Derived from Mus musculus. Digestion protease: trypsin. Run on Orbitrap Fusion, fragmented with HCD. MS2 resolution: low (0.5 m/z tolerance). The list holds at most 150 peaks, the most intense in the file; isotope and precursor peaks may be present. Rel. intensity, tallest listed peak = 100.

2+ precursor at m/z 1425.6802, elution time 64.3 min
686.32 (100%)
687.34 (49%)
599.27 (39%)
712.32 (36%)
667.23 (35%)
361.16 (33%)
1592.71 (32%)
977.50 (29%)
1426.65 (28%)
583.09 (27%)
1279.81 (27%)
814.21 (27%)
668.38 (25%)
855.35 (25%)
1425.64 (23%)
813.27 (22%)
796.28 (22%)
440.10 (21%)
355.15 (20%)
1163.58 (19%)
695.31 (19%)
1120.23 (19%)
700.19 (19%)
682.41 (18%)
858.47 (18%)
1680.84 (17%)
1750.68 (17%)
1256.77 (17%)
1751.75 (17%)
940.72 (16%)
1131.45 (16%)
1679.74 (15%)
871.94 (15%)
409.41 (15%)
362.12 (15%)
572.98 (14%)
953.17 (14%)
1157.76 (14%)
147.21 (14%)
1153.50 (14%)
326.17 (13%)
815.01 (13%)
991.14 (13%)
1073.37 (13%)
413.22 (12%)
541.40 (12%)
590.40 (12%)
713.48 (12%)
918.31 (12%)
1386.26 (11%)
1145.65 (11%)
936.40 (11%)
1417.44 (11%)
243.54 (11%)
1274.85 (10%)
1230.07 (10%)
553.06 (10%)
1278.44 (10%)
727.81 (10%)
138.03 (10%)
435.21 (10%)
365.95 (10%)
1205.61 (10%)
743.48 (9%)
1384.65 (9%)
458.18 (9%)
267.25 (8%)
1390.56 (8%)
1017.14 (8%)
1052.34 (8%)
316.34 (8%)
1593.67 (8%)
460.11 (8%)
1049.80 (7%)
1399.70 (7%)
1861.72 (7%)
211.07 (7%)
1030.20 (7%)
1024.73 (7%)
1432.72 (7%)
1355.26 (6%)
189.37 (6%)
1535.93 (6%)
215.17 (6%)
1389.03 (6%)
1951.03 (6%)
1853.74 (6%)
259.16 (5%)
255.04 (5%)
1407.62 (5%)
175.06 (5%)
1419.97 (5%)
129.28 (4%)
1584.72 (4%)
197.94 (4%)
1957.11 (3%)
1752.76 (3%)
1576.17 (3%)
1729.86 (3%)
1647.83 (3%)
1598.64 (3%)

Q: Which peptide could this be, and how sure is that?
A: ILEENITSAEASGEQDGEYQPEVTLK
Conf.: 99%
Close rivals: none

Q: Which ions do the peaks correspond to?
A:
y3 361.16
y4 460.11
y6 686.32
y8 977.50
y10 1163.58
y11 1278.44
y14 1592.71
y15 1679.74
y16 1750.68
b5 599.27
b6 712.32
b7 813.27
y17-18 1861.72
b6-17 695.31
b7-17 796.28
b11-18 1153.50
y6 iso1 687.34
b6 iso1 713.48
y14 iso1 1593.67
y15 iso1 1680.84
y16 iso1 1751.75

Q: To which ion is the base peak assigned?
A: What appears at m/z 686.32 is y6, namely the last 6 residues (PEVTLK), charge 1+.

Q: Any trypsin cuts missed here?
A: Missed sites: 0.

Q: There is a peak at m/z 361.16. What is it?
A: The peak at m/z 361.16 is y3: the last 3 residues (TLK), charge 1+.

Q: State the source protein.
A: SRSF protein kinase 2 (Srpk2, O54781), residues 299 to 324.